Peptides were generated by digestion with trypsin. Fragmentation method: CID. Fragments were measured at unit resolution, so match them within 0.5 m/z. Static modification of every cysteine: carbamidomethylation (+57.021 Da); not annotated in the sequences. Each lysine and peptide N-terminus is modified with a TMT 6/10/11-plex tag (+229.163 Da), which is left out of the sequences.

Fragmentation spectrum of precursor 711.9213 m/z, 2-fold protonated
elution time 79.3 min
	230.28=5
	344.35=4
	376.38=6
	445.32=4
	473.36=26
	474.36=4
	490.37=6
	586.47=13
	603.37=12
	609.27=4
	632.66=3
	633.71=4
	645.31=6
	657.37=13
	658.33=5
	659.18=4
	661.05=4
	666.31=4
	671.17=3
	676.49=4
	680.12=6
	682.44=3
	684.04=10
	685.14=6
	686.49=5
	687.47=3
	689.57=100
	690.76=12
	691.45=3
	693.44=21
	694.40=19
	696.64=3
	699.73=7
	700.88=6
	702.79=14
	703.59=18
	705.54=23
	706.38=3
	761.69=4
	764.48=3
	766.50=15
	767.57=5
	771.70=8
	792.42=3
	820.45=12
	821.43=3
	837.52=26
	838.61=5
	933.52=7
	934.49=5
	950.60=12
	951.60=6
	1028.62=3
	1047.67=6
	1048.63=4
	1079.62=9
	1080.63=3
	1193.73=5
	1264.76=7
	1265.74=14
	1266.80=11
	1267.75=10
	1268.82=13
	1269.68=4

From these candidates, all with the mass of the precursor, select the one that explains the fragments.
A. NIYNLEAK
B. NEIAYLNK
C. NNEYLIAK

Answer: B, NEIAYLNK. Looking at matched b and y ions, we get 5 for A, 14 for B and 4 for C.

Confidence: 99%
Marked peaks:
473.36,b2 or y2-17
837.52,y5
766.50,y4
702.79,precursor-18^2+
657.37,b4
586.47,b3 or y3-17
603.37,y3
820.45,b5
950.60,y6
1079.62,y7
376.38,y1
951.60,y6 13C
1047.67,b7
490.37,y2
838.61,y5 13C
767.57,y4 13C
658.33,b4 13C
445.32,a2
1048.63,b7 13C
344.35,b1
792.42,a5
1080.63,y7 13C
821.43,b5 13C